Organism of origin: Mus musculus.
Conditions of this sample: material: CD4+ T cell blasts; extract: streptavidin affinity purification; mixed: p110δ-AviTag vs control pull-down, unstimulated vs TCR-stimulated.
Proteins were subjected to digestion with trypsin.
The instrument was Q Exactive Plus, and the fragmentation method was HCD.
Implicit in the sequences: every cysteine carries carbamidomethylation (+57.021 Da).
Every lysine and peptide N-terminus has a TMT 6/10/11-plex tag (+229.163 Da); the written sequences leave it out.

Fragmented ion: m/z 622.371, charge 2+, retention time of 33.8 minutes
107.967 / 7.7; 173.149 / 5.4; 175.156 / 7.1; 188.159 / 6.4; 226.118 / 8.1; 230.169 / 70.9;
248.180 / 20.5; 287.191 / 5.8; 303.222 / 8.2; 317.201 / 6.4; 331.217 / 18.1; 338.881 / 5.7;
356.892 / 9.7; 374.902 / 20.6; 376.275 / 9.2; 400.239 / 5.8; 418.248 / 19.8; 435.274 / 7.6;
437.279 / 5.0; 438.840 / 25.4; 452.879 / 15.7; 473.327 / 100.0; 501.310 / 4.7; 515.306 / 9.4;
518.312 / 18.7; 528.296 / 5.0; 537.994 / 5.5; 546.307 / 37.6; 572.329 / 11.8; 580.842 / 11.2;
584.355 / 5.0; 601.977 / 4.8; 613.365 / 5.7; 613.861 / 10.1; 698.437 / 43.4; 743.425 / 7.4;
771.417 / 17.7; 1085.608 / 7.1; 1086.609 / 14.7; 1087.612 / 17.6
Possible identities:
1) TSQPQPK, probability 98%
Modified residues: only the fixed ones
Elemental formula: C49[13C]8H96N12[15N]2O16
Monoisotopic mass: 1242.7338 Da
Annotated peaks:
- 473.327: y2
- 230.169: intact tag
- 698.437: y4
- 546.307: b3
- 418.248: b2
- 518.312: a3
- 331.217: b1
- 771.417: b5
- 613.861: precursor-NH3^2
- 376.275: y1
- 303.222: a1
- 226.118: internal QP
- 743.425: a5
- 400.239: b2-H2O
- 613.365: precursor-H2O^2
- 584.355: y3-NH3
- 528.296: b3-H2O